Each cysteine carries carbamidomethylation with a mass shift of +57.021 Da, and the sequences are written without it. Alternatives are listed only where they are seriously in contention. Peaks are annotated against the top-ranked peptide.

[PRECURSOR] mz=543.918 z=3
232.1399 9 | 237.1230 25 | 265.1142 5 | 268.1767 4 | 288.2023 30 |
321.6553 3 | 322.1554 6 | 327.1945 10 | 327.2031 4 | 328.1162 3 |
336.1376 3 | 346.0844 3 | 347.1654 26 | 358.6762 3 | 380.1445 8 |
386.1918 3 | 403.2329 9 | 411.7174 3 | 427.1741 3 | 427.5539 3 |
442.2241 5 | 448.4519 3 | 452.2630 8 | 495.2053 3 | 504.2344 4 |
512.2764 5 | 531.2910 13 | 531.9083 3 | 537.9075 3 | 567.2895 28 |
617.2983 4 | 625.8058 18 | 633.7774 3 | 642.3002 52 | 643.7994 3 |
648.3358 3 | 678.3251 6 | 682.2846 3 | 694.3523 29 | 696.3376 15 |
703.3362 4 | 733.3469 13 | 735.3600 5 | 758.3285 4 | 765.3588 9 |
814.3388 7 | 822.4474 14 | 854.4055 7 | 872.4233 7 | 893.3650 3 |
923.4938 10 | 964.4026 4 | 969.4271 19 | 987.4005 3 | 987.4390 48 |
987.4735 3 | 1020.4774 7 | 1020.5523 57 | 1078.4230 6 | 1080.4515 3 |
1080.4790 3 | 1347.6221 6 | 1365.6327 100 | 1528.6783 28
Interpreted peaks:
288.2023  y2 +LR
403.2329  y3 +D
531.2910  y4 +Q
694.3523  y5 +Y
822.4474  y6 +K
923.4938  y7 +T
1020.5523  y8 +P
625.8058  y10++ +DD
1365.6327  y11 +D
1528.6783  y12 +Y
265.1142  b2 +TY
380.1445  b3 +D
617.2983  y10-NH3++
1347.6221  y11-H2O
237.1230  a2
537.9075  parent-H2O+++
327.2031  int PTK
328.1162  int DDP
733.3469  int PTKYQD
Putative peptide: TYDDDPTKYQDLR
Chance of being right: 98%
Molecular formula: C70H104N18O27; Intensity explained: 51%; Cleavages seen: 10 of 12; Protein match: Cystine-binding protein (CCNA_01508, A0A0H3C890); Location: 172-184; Species: Caulobacter vibrioides; Order not fixed by the main ion series: L12-R13

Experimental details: The sample material stems from Caulobacter vibrioides NA1000. Experimental condition: strain: NA1000; material: whole cells. Proteolytic enzyme: trypsin. What were the spectra measured on? timsTOF Pro.